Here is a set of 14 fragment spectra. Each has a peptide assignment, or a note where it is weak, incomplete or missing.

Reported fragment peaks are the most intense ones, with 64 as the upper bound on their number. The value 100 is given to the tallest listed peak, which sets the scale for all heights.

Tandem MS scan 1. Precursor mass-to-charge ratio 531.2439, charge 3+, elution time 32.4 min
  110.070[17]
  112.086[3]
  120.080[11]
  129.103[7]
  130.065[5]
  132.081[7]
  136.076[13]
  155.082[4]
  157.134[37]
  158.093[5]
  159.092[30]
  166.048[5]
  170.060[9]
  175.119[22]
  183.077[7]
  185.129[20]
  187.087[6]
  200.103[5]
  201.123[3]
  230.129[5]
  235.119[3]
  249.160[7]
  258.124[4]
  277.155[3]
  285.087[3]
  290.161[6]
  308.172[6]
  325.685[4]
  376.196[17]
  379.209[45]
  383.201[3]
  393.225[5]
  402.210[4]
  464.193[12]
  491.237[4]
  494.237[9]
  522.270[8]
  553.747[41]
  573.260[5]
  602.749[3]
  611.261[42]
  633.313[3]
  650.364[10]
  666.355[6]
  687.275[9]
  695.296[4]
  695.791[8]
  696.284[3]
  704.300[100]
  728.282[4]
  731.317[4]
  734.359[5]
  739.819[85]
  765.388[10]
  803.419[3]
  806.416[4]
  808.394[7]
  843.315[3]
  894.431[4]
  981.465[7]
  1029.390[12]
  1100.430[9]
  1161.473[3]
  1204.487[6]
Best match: IAWDD(-18.01)EETRDGFR
Est. probability: 70%
Not ruled out: IAWDDE(-18.01)ETRDGFR [10%]; IAWDDEE(-18.01)TRDGFR [10%]
The site of the modification is ambiguous.
From protein: Propionyl-CoA carboxylase alpha chain, mitochondrial (PCCA, P05165); Neutral mass: 1590.710 Da
Fragment ions for the leading candidate: 704.300 [y11^2] | 739.819 [y12^2] | 379.209 [y3] | 611.261 [y10^2] | 553.747 [y9^2] | 157.134 [a2] | 159.092 [W immonium] | 175.119 [y1] | 185.129 [b2] | 376.196 [y6^2] | 120.080 [F immonium] | 494.237 [y4] | 695.791 [y11-NH3^2] | 1204.487 [y10-NH3] | 734.359 [y6-NH3] | 230.129 [internal-AW-CO] | 158.093 [y1-NH3] | 695.296 [y11-H2O^2] | 258.124 [internal-AW] | 633.313 [y5-NH3] | 602.749 [y10-NH3^2] | 112.086 [R-NH3 immonium]

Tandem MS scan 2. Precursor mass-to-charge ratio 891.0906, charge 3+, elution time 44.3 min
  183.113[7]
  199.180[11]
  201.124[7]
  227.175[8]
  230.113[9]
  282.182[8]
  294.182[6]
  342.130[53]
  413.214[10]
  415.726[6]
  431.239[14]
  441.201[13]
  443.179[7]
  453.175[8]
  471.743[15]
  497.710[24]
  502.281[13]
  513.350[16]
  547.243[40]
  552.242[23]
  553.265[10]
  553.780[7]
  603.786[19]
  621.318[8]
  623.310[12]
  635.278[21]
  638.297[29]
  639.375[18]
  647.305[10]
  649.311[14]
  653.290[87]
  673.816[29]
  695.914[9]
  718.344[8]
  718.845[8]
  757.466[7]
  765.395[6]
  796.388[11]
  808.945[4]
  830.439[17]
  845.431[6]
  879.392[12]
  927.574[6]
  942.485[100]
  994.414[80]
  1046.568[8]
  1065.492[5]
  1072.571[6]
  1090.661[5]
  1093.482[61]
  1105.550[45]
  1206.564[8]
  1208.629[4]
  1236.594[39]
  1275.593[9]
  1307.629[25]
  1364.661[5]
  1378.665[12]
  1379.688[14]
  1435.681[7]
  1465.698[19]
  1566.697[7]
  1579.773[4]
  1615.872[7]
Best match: HGEEVTPEDVLSAAMYPD(-18.01)VFAHFK
Est. probability: 85%
Calculated mass: 2670.2424 Da; Backbone bonds with an ion: 16 of 23; From protein: Pyruvate carboxylase, mitochondrial (PC, P11498); Neutral mass: 2670.250 Da
Fragment ions: 942.485 [y8] | 653.290 [b6] | 994.414 [b9] | 1093.482 [b10] | 342.130 [internal-PED] | 1105.550 [y9] | 547.243 [b10^2] | 1236.594 [y10] | 673.816 [b13-H2O^2] | 638.297 [b12-H2O^2] | 1307.629 [y11] | 497.710 [b9^2] | 552.242 [b5] | 635.278 [b6-H2O] | 603.786 [b11^2] | 1465.698 [y13] | 471.743 [y8^2] | 649.311 [internal-PD(-18.01)VFAH] | 431.239 [y3] | 502.281 [y4] | 441.201 [internal-PEDV] | 1378.665 [y12] | 879.392 [b8] | 647.305 [b12^2] | 230.113 [internal-SAA] | 1275.593 [b12-H2O] | 718.845 [b14^2 M+1] | 453.175 [b4] | 1206.564 [b11] | 718.344 [b14^2] | 201.124 [internal-VT] | 1435.681 [b14] | 443.179 [internal-TPED] | 1566.697 [b15] | 183.113 [internal-VT-H2O] | 294.182 [y2] | 845.431 [y7] | 1065.492 [a10]

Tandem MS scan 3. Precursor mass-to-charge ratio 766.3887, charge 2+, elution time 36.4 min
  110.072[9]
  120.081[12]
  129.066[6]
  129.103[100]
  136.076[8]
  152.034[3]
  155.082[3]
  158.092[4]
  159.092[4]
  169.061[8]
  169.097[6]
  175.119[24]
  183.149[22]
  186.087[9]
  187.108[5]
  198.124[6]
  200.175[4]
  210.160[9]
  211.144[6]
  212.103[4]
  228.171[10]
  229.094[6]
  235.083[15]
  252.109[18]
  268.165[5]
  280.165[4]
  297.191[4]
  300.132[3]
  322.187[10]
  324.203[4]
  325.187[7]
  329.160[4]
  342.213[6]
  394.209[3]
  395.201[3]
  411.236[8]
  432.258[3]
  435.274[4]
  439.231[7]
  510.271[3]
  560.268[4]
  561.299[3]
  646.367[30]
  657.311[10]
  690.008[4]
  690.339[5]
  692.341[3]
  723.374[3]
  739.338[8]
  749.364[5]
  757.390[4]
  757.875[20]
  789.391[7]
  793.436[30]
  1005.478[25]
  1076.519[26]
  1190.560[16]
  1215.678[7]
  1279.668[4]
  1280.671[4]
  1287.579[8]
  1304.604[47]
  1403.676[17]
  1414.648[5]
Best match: KVNNAD(-18.01)DFPNLFR
Est. probability: 45%
Not ruled out: KVNNADD(-18.01)FPNLFR [45%]
The site of the modification is ambiguous.
From protein: Acetyl-CoA carboxylase 1 (ACACA, Q13085); Neutral mass: 1530.763 Da
Fragment ions for the leading candidate: 1304.604 [y11] | 793.436 [y6] | 646.367 [y5] | 1076.519 [y9] | 1005.478 [y8] | 175.119 [y1] | 757.875 [parent-NH3^2] | 1403.676 [y12] | 1190.560 [y10] | 120.081 [F immonium] | 322.187 [y2] | 228.171 [b2] | 186.087 [internal-NA] | 210.160 [b2-H2O] | 1287.579 [y11-NH3] | 739.338 [b7] | 169.061 [internal-AD(-18.01)] | 325.187 [b3-NH3] | 439.231 [b4-NH3] | 342.213 [b3] | 211.144 [b2-NH3] | 229.094 [internal-NN] | 324.203 [b3-H2O] | 435.274 [y3] | 200.175 [a2] | 212.103 [internal-PN] | 158.092 [y1-NH3] | 510.271 [b5-NH3] | 300.132 [internal-NNA]

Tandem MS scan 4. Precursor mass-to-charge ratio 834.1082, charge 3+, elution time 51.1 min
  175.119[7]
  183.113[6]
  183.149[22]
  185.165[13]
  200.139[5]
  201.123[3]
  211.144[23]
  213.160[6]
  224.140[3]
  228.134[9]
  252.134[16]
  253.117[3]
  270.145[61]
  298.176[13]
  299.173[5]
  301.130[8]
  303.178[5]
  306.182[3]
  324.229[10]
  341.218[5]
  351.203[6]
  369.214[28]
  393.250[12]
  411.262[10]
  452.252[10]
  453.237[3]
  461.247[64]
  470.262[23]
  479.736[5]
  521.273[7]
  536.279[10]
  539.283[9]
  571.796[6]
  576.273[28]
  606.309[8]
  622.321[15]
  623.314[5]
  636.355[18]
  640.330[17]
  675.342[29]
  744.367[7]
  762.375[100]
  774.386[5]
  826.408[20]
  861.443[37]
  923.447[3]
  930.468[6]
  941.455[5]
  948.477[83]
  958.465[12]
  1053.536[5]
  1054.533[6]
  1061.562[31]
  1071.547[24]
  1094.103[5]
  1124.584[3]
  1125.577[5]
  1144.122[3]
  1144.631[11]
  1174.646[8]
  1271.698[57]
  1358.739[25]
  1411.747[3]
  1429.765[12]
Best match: (+42.01)-LNVTSTWNLASPLLSVSVDGTQR
Est. probability: 35%
Neutral mass: 2499.303 Da
Fragment ions: 762.375 [y7] | 948.477 [y9] | 461.247 [y4] | 270.145 [b2] | 1271.698 [y12] | 861.443 [y8] | 1061.562 [y10] | 675.342 [y6] | 576.273 [y5] | 369.214 [b3] | 1358.739 [y13] | 1071.547 [b9] | 211.144 [internal-PL] | 470.262 [b4] | 183.149 [internal-PL-CO] | 826.408 [b7-H2O] | 636.355 [y12^2] | 640.330 [b6-H2O] | 252.134 [b2-H2O] | 298.176 [internal-SPL] | 1429.765 [y14] | 958.465 [b8] | 411.262 [internal-SPLL] | 324.229 [internal-PLL] | 452.252 [b4-H2O] | 228.134 [internal-NL] | 539.283 [b5-H2O] | 1174.646 [y11] | 301.130 [internal-WN] | 175.119 [y1] | 744.367 [y7-H2O] | 930.468 [y9-H2O] | 351.203 [b3-H2O] | 183.113 [internal-VT-H2O] | 1054.533 [b9-NH3] | 200.139 [internal-NL-CO] | 1053.536 [b9-H2O] | 303.178 [y2] | 341.218 [a3] | 299.173 [internal-NLA] | 201.123 [internal-VT] | 1124.584 [b10-H2O] | 453.237 [b4-NH3] | 1411.747 [y14-H2O] | 253.117 [b2-NH3]

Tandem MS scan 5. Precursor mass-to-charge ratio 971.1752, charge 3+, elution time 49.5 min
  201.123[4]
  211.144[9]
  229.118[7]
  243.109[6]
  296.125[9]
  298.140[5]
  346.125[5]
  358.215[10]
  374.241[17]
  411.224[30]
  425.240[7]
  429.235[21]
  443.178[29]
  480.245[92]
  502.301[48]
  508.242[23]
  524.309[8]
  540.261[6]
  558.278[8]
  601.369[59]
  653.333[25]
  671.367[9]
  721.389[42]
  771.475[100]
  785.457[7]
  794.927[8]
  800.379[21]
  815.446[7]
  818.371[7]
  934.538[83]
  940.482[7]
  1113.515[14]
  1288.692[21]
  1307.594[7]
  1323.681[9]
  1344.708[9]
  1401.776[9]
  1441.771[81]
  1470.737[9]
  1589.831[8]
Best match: LDVTIEPSEEPLFPAD(-18.01)ELYGIVGANLK
Est. probability: 65%
Not ruled out: LDVTIEPSEEPLFPADE(-18.01)LYGIVGANLK [10%]
The site of the modification is ambiguous.
Neutral mass: 2910.504 Da
Fragment ions for the leading candidate: 771.475 [y8] | 934.538 [y9] | 1441.771 [y14] | 601.369 [y6] | 502.301 [y5] | 721.389 [y14^2] | 411.224 [b4-H2O] | 443.178 [internal-EPSE] | 508.242 [internal-PAD(-18.01)EL] | 429.235 [b4] | 374.241 [y3] | 358.215 [internal-PLF] | 1470.737 [b13] | 211.144 [internal-PL] | 671.367 [b6] | 1323.681 [b12] | 1344.708 [y13] | 794.927 [y15^2] | 524.309 [y10^2] | 229.118 [b2] | 243.109 [internal-GAN] | 346.125 [internal-SEE] | 201.123 [a2]

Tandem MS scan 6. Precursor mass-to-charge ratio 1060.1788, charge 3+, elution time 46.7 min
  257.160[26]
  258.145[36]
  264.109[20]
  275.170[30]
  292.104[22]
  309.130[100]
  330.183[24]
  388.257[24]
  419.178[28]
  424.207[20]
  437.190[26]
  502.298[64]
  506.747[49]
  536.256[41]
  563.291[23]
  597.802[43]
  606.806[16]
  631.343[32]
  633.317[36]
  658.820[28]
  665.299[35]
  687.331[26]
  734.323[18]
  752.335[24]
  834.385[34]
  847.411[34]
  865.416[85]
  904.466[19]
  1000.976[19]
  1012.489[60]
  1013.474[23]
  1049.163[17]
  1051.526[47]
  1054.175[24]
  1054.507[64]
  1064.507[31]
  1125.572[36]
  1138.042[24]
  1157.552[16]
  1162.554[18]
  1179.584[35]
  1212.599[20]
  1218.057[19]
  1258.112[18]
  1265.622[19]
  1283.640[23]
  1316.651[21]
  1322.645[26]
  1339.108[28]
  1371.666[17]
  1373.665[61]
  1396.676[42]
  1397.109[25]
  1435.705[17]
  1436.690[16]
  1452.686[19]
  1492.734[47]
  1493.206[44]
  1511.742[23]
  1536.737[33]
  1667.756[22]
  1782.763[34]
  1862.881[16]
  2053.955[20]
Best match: H(+57.02)NQVESIFLSAIDMYGHQFC(+57.02)IENLQK
Est. probability: 85%
Calculated mass: 3177.5012 Da; Backbone bonds with an ion: 24 of 25; From protein: Acetyl-CoA carboxylase 1 (ACACA, Q13085); Neutral mass: 3177.515 Da
Fragment ions: 309.130 [b2] | 865.416 [b7] | 1054.507 [parent-NH3^3] | 502.298 [y4] | 1373.665 [y11] | 1012.489 [b8] | 506.747 [b8^2] | 1492.734 [y25^2] | 1051.526 [y8] | 597.802 [b10-H2O^2] | 536.256 [b4] | 1125.572 [b9] | 258.145 [y2-NH3] | 633.317 [b11-H2O^2] | 665.299 [b5] | 1179.584 [y9] | 1782.763 [y14] | 834.385 [y13^2] | 847.411 [b7-H2O] | 1536.737 [y12] | 631.343 [y5] | 1064.507 [b18^2] | 275.170 [y2] | 419.178 [b3-H2O] | 658.820 [y10^2] | 1339.108 [b22^2] | 257.160 [y2-H2O] | 437.190 [b3] | 687.331 [y11^2] | 1054.175 [parent-H2O^3] | 1138.042 [b19^2] | 388.257 [y3] | 752.335 [b6] | 1511.742 [b13] | 563.291 [b9^2] | 1283.640 [b11] | 1667.756 [y13] | 292.104 [b2-NH3] | 1316.651 [y10] | 1212.599 [b10] | 424.207 [b7-H2O^2] | 2053.955 [y17] | 904.466 [y7] | 1218.057 [b20^2] | 1265.622 [b11-H2O] | 1452.686 [b24^2] | 734.323 [b6-H2O] | 1162.554 [y9-NH3] | 1435.705 [y24^2] | 1371.666 [y23^2] | 1157.552 [y19^2] | 1862.881 [b16] | 606.806 [b10^2]

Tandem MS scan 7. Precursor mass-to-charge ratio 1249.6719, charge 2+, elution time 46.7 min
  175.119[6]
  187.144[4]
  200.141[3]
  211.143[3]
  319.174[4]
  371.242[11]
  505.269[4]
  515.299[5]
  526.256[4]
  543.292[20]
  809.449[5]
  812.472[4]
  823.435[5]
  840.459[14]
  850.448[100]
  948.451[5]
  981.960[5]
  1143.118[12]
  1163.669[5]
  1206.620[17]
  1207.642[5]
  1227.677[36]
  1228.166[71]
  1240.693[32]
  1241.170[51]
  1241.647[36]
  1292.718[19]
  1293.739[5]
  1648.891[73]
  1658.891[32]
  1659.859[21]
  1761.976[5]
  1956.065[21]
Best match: TLRD(+57.02)PSLPLLELQDIMTSVSGR
Est. probability: 25%
Not ruled out: (+57.02)-TLRDPSLPLLELQDIMTSVSGR [15%]
The site of the modification is ambiguous.
Neutral mass: 2497.329 Da
Fragment ions for the leading candidate: 850.448 [y8] | 1648.891 [b14] | 1241.170 [parent-NH3^2] | 1658.891 [y15] | 1956.065 [y18] | 543.292 [b4] | 1292.718 [b11] | 1206.620 [y11] | 840.459 [b7] | 371.242 [b3] | 175.119 [y1] | 823.435 [b7-NH3] | 1761.976 [b15] | 1163.669 [b10] | 515.299 [a4] | 948.451 [y9-NH3] | 187.144 [a2] | 505.269 [y5] | 526.256 [b4-NH3] | 319.174 [y3] | 211.143 [internal-LP]

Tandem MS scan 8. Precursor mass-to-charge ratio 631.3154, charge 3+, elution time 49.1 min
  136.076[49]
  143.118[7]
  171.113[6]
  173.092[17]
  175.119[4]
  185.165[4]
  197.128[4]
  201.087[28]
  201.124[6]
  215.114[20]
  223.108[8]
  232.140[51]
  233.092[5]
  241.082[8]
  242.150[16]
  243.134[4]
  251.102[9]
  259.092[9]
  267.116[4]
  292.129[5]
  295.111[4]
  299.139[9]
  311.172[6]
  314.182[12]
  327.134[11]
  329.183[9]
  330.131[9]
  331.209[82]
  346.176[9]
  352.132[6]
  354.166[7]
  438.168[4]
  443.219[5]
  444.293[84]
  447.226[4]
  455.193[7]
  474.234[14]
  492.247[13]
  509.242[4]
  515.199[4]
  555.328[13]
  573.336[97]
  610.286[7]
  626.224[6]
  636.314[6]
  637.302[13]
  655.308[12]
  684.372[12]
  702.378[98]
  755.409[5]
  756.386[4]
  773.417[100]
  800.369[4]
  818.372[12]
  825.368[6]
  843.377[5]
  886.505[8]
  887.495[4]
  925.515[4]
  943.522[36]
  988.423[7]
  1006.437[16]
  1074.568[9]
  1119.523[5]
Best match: not identified
Neutral mass: 1890.924 Da

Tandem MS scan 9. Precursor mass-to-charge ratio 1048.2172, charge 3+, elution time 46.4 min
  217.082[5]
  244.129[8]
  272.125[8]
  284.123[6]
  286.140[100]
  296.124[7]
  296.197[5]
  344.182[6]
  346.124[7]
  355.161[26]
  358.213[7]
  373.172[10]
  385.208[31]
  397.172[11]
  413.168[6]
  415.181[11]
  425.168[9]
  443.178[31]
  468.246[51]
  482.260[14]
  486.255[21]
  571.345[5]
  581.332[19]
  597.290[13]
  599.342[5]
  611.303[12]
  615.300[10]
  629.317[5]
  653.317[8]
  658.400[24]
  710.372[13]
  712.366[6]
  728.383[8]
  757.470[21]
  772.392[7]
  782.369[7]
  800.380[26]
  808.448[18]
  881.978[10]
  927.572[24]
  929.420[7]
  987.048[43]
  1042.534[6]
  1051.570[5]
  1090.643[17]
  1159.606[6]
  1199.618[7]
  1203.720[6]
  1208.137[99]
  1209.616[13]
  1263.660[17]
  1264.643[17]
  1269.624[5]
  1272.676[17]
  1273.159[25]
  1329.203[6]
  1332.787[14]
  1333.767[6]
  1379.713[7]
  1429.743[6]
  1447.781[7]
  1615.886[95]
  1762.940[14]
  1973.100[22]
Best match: (+57.02)-LDVTIEPSEEPLFPADELYGIVGANLKR
Est. probability: 65%
Not ruled out: LD(+57.02)VTIEPSEEPLFPADELYGIVGANLKR [5%]
The site of the modification is ambiguous.
Neutral mass: 3141.630 Da
Fragment ions for the leading candidate: 286.140 [b2] | 1208.137 [y22^2] | 1615.886 [y15] | 468.246 [b4-H2O] | 987.048 [y18^2] | 443.178 [internal-EPSE] | 385.208 [b3] | 658.400 [y6] | 927.572 [y9] | 1973.100 [y18] | 757.470 [y7] | 486.255 [b4] | 581.332 [b5-H2O] | 808.448 [y15^2] | 1090.643 [y10] | 1263.660 [y23-H2O^2] | 1272.676 [y23^2] | 1332.787 [y12] | 1762.940 [y16] | 710.372 [b6-H2O] | 881.978 [y16^2] | 653.317 [internal-PSEEPL] | 728.383 [b6] | 358.213 [internal-PLF] | 1447.781 [y13] | 1199.618 [y22-NH3^2] | 1379.713 [y25^2] | 346.124 [internal-SEE] | 413.168 [internal-PADE] | 284.123 [internal-PAD] | 1159.606 [y21^2] | 344.182 [internal-TIE] | 1203.720 [y11] | 1329.203 [y24^2] | 1042.534 [parent-NH3^3] | 599.342 [b5] | 217.082 [internal-SE] | 571.345 [a5] | 1051.570 [y19^2]

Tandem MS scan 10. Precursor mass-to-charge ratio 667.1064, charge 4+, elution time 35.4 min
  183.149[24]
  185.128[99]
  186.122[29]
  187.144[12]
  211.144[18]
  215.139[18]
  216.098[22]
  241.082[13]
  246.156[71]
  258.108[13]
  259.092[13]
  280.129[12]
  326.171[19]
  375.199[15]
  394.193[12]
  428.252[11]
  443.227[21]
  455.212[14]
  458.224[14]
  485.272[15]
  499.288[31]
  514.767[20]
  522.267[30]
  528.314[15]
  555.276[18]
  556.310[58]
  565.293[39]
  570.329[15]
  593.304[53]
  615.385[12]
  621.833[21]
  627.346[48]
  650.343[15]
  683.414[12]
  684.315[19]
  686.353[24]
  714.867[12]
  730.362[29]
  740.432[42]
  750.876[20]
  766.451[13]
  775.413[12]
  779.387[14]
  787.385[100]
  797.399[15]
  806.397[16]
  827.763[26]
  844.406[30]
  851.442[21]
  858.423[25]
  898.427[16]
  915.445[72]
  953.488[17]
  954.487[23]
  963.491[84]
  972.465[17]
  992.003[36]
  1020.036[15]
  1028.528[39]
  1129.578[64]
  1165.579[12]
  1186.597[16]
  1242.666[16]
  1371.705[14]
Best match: IAAGE(+57.02)KIPLSQEEITLQGHAFEAR
Est. probability: 35%
Not ruled out: IAAGEK(+57.02)IPLSQEEITLQGHAFEAR [30%]
The site of the modification is ambiguous.
Neutral mass: 2664.396 Da
Fragment ions for the leading candidate: 787.385 [y7] | 185.128 [b2] | 963.491 [y17^2] | 915.445 [y8] | 246.156 [y2] | 1129.578 [y10] | 593.304 [y5] | 627.346 [b6] | 740.432 [b7] | 565.293 [y10^2] | 1028.528 [y9] | 522.267 [y4] | 730.362 [y6] | 827.763 [y22^3] | 858.423 [y15^2] | 686.353 [y12^2] | 183.149 [internal-IP-CO] | 954.487 [y17-H2O^2] | 216.098 [internal-SQ] | 443.227 [internal-AGE(+57.02)K] | 621.833 [y11^2] | 851.442 [y23^3] | 514.767 [y9^2] | 750.876 [y13^2] | 211.144 [internal-IP] | 215.139 [internal-IT] | 555.276 [internal-PLSQE] | 806.397 [y14-NH3^2] | 1242.666 [y11] | 375.199 [y3] | 485.272 [internal-GE(+57.02)KI] | 1020.036 [y18^2] | 458.224 [y8^2] | 1371.705 [y12] | 259.092 [internal-EE] | 258.108 [internal-QE] | 241.082 [internal-EE-H2O] | 187.144 [internal-IT-CO] | 394.193 [y7^2] | 428.252 [internal-E(+57.02)KI]

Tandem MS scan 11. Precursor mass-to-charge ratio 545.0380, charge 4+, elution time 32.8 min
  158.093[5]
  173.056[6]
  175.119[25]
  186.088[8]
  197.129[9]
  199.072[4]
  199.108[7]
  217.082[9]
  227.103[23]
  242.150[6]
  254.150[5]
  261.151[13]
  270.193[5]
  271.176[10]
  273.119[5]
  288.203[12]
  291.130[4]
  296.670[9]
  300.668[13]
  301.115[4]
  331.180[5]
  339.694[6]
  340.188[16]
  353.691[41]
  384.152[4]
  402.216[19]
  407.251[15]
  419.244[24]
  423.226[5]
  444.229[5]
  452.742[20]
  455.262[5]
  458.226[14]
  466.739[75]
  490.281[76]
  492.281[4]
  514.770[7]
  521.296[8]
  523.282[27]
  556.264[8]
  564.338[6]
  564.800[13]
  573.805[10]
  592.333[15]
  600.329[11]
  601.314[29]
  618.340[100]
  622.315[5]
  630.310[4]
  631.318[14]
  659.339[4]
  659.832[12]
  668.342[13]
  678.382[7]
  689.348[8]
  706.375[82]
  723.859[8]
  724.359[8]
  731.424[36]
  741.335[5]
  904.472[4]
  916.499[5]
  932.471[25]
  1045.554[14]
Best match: (+27.99)-KIHNANPELTDGQIQAMLR
Est. probability: 85%
Calculated mass: 2176.1059 Da; Backbone bonds with an ion: 16 of 18; From protein: Acetyl-CoA carboxylase 1 (ACACA, Q13085); Neutral mass: 2176.123 Da
Fragment ions: 618.340 [y5] | 706.375 [b6] | 490.281 [y4] | 466.739 [b8^2] | 353.691 [b6^2] | 731.424 [y6] | 601.314 [y5-NH3] | 523.282 [b9^2] | 932.471 [b8] | 175.119 [y1] | 419.244 [y3] | 227.103 [internal-PE] | 402.216 [b7^2] | 340.188 [internal-PEL] | 407.251 [b3] | 592.333 [b5] | 631.318 [b11^2] | 458.226 [b8-NH3^2] | 1045.554 [b9] | 564.800 [b10-H2O^2] | 261.151 [b4^2] | 668.342 [b18^3] | 288.203 [y2] | 659.832 [b12^2] | 573.805 [b10^2] | 271.176 [y2-NH3] | 296.670 [b5^2] | 217.082 [internal-TD] | 556.264 [internal-PELTD] | 724.359 [b13^2 M+1] | 689.348 [b6-NH3] | 723.859 [b13^2] | 186.088 [internal-NA] | 521.296 [b4] | 199.108 [internal-PE-CO] | 514.770 [b9-NH3^2] | 242.150 [internal-QI] | 173.056 [internal-DG] | 444.229 [internal-IQAM] | 622.315 [b11-H2O^2] | 916.499 [y8] | 270.193 [y2-H2O] | 158.093 [y1-NH3] | 199.072 [internal-TD-H2O] | 301.115 [internal-DGQ] | 904.472 [a8]

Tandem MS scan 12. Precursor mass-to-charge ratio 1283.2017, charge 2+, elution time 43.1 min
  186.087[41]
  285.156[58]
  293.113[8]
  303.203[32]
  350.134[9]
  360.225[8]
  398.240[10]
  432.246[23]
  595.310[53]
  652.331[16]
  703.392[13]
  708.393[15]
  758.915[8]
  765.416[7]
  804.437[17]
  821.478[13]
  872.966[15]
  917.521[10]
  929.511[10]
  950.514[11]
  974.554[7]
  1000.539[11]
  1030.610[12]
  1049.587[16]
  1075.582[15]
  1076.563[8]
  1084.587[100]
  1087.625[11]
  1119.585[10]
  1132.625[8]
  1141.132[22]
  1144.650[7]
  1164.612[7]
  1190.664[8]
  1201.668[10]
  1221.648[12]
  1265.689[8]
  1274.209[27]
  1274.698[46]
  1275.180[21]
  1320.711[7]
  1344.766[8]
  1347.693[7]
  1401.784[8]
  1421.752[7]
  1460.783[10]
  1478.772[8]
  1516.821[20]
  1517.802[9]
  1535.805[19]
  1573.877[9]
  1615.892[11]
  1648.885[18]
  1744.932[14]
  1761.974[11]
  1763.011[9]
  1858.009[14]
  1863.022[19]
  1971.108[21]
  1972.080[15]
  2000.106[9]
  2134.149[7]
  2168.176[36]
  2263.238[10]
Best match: GQVLPAHTLLNTVD(+57.02)VELIYEGVK
Est. probability: 75%
Neutral mass: 2564.389 Da
Fragment ions: 1084.587 [y19^2] | 285.156 [b3] | 595.310 [y5] | 1274.698 [parent-NH3^2] | 186.087 [b2] | 2168.176 [y19] | 303.203 [y3] | 1274.209 [parent-H2O^2] | 432.246 [y4] | 1141.132 [y20^2] | 1971.108 [b18] | 1516.821 [b14] | 1535.805 [y13] | 1863.022 [y16] | 1648.885 [y14] | 804.437 [b8] | 1049.587 [y9] | 708.393 [y6] | 1075.582 [y19-H2O^2] | 872.966 [b16^2] | 1858.009 [b17] | 1744.932 [b16] | 821.478 [y7] | 703.392 [b7] | 1221.648 [y10] | 1030.610 [b10] | 1000.539 [y17^2] | 1615.892 [b15] | 950.514 [y8] | 1761.974 [y15] | 398.240 [b4] | 2263.238 [b20] | 929.511 [b17^2] | 917.521 [b9] | 2000.106 [y17] | 350.134 [internal-YEG] | 1517.802 [y13-H2O] | 1344.766 [b13] | 758.915 [b14^2] | 293.113 [internal-YE] | 1132.625 [y20-NH3^2] | 1190.664 [y21^2] | 1320.711 [y11] | 1421.752 [y12] | 2134.149 [b19] | 1144.650 [b11]

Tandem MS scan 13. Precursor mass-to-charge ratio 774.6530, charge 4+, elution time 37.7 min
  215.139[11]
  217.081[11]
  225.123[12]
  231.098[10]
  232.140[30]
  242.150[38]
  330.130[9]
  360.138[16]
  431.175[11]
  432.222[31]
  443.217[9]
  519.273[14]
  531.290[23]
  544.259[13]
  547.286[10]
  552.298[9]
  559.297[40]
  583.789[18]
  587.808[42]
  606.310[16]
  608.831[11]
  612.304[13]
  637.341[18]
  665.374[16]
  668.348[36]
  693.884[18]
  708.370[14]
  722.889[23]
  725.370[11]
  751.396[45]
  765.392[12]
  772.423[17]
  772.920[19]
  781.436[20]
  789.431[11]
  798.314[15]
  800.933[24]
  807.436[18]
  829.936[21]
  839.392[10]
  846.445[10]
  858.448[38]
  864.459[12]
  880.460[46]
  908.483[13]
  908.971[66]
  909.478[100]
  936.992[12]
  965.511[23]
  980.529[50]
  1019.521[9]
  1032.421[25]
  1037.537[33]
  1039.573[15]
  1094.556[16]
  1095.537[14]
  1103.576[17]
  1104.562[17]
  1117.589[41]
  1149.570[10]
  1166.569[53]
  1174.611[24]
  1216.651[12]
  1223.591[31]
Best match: no peptide assigned
Neutral mass: 3094.583 Da

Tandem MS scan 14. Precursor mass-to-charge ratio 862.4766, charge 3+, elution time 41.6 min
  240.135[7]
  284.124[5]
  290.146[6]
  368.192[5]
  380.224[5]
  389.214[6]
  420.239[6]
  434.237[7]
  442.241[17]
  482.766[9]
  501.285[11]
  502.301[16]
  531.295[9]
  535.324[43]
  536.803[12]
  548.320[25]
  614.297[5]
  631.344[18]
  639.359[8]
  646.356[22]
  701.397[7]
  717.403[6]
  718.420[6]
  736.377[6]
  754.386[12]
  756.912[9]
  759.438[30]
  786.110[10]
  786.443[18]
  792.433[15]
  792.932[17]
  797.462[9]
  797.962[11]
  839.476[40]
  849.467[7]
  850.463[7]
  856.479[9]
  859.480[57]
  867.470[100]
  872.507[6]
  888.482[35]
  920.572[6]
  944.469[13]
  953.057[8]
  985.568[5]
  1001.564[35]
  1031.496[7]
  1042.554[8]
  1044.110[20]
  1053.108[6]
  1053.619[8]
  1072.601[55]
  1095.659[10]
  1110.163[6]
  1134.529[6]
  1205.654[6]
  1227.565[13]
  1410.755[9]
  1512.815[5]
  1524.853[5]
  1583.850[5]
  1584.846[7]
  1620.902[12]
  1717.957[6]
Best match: VEGRPGASLPPLDLQ(-17.03)ALEKELVDR
Est. probability: 35%
Neutral mass: 2584.408 Da
Fragment ions: 867.470 [b9] | 1072.601 [y9] | 839.476 [a9] | 888.482 [y7] | 1001.564 [y8] | 759.438 [y6] | 631.344 [y5] | 442.241 [b4] | 792.932 [b16^2] | 502.301 [y4] | 754.386 [b8] | 536.803 [y9^2] | 501.285 [y8^2] | 482.766 [b10^2] | 531.295 [b11^2] | 856.479 [parent-H2O^3] | 1042.554 [b20^2] | 434.237 [b9^2] | 849.467 [b17^2] | 1584.846 [b16] | 736.377 [b8-H2O] | 290.146 [y2] | 389.214 [y3] | 1524.853 [y13] | 380.224 [y6^2]

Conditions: Source species: Homo sapiens. Experimental condition: strain: HepG2; material: cells; genotype: overexpression of Flag/SBP-tagged PHF2; extract: streptavidin affinity pull-down; treatment: bait: Flag/SBP-PHF2. Proteins were digested with trypsin. Which instrument and fragmentation? Q Exactive and HCD.